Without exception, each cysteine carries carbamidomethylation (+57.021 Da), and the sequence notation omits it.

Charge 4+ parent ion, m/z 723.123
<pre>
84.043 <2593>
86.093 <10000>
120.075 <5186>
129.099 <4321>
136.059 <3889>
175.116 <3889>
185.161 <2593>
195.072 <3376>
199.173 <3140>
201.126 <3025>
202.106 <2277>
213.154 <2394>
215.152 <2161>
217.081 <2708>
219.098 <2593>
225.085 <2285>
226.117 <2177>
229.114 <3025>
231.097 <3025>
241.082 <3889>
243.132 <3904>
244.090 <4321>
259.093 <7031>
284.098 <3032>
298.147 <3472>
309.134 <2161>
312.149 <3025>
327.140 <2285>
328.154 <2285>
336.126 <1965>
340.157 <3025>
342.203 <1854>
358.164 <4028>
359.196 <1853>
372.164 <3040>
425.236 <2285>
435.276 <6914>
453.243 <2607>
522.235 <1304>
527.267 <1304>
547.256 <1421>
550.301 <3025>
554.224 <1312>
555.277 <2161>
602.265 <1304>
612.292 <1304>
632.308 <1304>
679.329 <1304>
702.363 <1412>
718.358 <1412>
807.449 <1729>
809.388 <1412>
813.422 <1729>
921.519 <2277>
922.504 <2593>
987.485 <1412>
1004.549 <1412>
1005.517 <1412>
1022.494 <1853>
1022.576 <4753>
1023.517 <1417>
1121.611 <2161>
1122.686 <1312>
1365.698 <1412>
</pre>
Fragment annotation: 175.12 is y1 +R; 435.28 is y3 +FI; 550.30 is y4 +D; 679.33 is y5 +E; 807.45 is y6 +K; 1121.61 is y9 +VTN; 259.09 is b2 +EE; 358.16 is b3 +V; 1005.52 is y8-NH3; 241.08 is b2-H2O; 340.16 is b3-H2O; 453.24 is b4-H2O; 231.10 is a2; 342.20 is internal EVI
Candidate peptides:
1) EEVIEELTDLLIQDGAVTNKEDFIR [very likely]
Modifications: none
Calculated mass: 2888.4655 Da
Share of listed intensity explained: 27%
Neutral mass: 2888.463 Da

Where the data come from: The biological material was derived from Klebsiella pneumoniae. Sample conditions: extract: phosphopeptide enrichment. The proteins were cleaved with trypsin. MS/MS acquired on TripleTOF 5600.